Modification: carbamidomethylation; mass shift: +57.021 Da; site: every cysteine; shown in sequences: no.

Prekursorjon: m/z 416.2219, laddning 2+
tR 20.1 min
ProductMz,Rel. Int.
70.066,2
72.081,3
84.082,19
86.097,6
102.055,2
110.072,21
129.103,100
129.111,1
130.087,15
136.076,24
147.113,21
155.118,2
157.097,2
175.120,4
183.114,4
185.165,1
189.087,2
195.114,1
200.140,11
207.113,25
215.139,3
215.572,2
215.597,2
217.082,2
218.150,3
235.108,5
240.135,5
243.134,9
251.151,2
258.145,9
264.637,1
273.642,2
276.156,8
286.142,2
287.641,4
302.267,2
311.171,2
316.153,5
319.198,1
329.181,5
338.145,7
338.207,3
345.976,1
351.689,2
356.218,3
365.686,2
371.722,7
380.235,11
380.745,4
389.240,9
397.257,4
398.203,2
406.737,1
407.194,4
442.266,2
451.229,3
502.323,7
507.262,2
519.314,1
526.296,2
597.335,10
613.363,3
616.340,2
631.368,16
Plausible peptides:
* AYAEHLK (fairly confident, 85%)
PTMs: none
Chemical formula: C38H58N10O11
Calculated monoisotopic mass: 830.4287 Da
Intensity explained: 61%
Protein: 40S ribosomal protein S19 (Esi_0187_0055, D7FP92)
Protein positions: 22-28
Assigned peaks: immonium K-NH3 (84.082), immonium L/I (86.097), immonium E (102.055), immonium H (110.072), y1-H2O (129.103), y1-NH3 (130.087), immonium Y (136.076), y1 (147.113), a2 (207.113), b2 (235.108), internal AEH (338.145), y3-NH3 (380.235), y3 (397.257), internal AEHL (451.229), y4 (526.296), y5 (597.335)

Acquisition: This one is from Ectocarpus siliculosus. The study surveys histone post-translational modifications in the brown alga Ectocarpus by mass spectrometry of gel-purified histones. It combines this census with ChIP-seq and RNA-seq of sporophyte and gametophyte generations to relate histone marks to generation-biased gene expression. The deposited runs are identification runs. The sample: strain: Ec32; material: histones from isolated nuclei; extract: acid-extracted histones, SDS-PAGE gel band, protease digest. Protease for the digest: trypsin. For these measurements the instrument was Q Exactive HF-X and fragmentation was done by HCD.